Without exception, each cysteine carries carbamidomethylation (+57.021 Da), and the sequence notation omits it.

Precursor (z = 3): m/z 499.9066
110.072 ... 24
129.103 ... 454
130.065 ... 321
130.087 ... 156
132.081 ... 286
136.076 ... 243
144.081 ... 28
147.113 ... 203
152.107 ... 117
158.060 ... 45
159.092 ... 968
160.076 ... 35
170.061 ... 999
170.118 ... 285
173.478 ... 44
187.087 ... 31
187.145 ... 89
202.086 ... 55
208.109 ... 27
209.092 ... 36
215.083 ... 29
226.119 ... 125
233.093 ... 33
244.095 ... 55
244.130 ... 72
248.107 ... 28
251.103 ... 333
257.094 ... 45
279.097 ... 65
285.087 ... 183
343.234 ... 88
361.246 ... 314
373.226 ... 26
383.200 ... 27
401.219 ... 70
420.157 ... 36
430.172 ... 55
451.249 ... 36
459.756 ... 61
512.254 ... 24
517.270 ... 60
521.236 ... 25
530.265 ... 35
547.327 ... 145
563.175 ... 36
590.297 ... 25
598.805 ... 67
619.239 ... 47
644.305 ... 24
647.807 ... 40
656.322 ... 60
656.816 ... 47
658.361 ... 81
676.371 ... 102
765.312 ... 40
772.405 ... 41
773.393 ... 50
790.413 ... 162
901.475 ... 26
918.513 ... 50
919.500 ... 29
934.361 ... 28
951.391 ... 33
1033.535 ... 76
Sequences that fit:
* WDYDKNEWK[hydroxyisobutyryl]K 90%
Modified residues: hydroxyisobutyrylation on K9; Precursor mass error: +2.9 ppm; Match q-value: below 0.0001; Protein: Cytochrome c oxidase subunit 4 isoform 1, mitochondrial (Cox4i1, P19783); Protein positions: 160-169; Order not fixed by the main ion series: none
Annotated peaks:
147.113	y1
361.246	y2
547.327	y3
676.371	y4
790.413	y5
918.513	y6
459.756	y6^2
1033.535	y7
517.270	y7^2
598.805	y8^2
656.322	y9^2
951.391	b7
129.103	y1-18
130.087	y1-17
343.234	y2-18
658.361	y4-18
772.405	y5-18
773.393	y5-17
901.475	y6-17
451.249	y6-17^2
590.297	y8-17^2
647.807	y9-17^2
934.361	b7-17
244.095	NE internal
244.130	DK internal
251.103	DY-28 internal
279.097	DY internal
373.226	WK[hydroxyisobutyryl]-28 internal
401.219	WK[hydroxyisobutyryl] internal
430.172	NEW internal
512.254	EWK[hydroxyisobutyryl]-18 internal
521.236	YDKN internal
530.265	EWK[hydroxyisobutyryl] internal
644.305	NEWK[hydroxyisobutyryl] internal
136.076	imm Y
159.092	imm W

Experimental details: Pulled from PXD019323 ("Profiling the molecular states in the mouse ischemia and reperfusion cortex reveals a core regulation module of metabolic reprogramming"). The sample originates from Mus musculus. Protease: trypsin. Recorded with HCD fragmentation (instrument: Q Exactive Plus).